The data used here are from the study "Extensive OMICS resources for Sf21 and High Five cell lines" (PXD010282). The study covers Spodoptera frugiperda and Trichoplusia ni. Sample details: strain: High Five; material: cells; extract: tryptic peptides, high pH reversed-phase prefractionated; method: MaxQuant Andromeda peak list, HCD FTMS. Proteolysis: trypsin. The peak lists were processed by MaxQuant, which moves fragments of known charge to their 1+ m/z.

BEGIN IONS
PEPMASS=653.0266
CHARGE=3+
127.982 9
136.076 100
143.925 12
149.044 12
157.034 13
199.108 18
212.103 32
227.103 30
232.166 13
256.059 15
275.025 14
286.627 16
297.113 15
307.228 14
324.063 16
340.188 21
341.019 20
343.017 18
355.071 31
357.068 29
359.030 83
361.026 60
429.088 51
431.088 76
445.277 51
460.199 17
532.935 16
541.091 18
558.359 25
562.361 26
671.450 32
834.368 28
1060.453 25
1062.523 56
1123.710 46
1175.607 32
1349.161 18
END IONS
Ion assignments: 136.076 is imm(Y), 212.103 is b2-H2O, 340.188 is PEL internal, 445.277 is y4, 460.199 is b4, 558.359 is y5, 562.361 is y10++, 671.450 is y6, 834.368 is b7, 1060.453 is b9, 1123.710 is y10
Best match: QTTEPNYPELLLIAINK
Reliability: 0.90
Modifications: none
Calculated mass: 1956.0568 Da
Bonds covered: 6 of 16
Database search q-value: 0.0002
Precursor neutral mass: 1956.058 Da
Residues the ladder does not order: Q1-E4, P5-Y7, P8-E9, A14-K17